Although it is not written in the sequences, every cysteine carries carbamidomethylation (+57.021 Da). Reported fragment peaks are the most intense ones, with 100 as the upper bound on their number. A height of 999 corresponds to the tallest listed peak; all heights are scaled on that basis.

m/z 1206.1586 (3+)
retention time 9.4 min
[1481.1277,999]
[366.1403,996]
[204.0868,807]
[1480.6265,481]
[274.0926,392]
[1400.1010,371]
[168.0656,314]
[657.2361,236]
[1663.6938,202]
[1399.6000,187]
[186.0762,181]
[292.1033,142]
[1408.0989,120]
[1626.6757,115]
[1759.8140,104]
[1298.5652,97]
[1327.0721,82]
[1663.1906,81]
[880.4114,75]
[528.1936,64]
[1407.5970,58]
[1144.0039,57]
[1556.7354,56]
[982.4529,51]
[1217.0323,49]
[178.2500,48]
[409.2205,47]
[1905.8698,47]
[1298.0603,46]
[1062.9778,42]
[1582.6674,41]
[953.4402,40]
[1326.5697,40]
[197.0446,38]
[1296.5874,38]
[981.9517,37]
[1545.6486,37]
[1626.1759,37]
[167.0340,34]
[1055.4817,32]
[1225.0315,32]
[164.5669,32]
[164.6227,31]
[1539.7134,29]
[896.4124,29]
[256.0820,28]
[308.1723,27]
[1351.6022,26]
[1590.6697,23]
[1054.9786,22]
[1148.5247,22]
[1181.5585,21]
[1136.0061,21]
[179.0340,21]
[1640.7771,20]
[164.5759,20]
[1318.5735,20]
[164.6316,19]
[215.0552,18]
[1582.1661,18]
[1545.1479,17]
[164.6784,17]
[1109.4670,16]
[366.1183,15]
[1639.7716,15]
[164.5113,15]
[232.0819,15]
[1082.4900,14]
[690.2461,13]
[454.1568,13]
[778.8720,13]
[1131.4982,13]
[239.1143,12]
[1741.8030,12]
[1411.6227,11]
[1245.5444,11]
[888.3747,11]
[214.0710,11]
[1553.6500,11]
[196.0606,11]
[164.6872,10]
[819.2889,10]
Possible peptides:
  VAHTPSSTDWVDN(+2059.73)K: strong, 90%
Molecular formula: C146H230N24O81; Explained intensity: 52%; Backbone bonds with an ion: 6 of 13; Neutral mass: 3615.454 Da; Stretches of unproven order: V1-H3, P5-D9, N13-K14
Fragment matches: [(1148.5247, "y10"), (308.1723, "b3"), (409.2205, "b4"), (896.4124, "b9"), (1082.4900, "b10"), (1181.5585, "b11"), (1296.5874, "b12"), (1131.4982, "y10-NH3"), (168.0656, "HexNAc-2H2O"), (186.0762, "HexNAc-H2O"), (204.0868, "HexNAc"), (274.0926, "NeuAc-H2O"), (292.1033, "NeuAc"), (366.1403, "HexHexNAc"), (528.1936, "Hex2HexNAc"), (657.2361, "HexHexNAcNeuAc"), (778.8720, "Y0^2+"), (880.4114, "Y1^2+"), (953.4402, "Y1+Fuc^2+"), (981.9517, "Y2^2+"), (1054.9786, "Y2+Fuc^2+"), (1062.9778, "Y3^2+"), (1144.0039, "Y4^2+"), (1225.0315, "Y5^2+"), (1556.7354, "Y0"), (1759.8140, "Y1"), (1905.8698, "Y1+Fuc"), (239.1143, "internal HT"), (982.4529, "Y2^2+ M+1"), (1055.4817, "Y2+Fuc^2+ M+1")]

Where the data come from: The sample under study is from Homo sapiens. Protein cleavage by trypsin. Fragmentation was carried out by HCD, with Orbitrap Fusion Lumos as the instrument.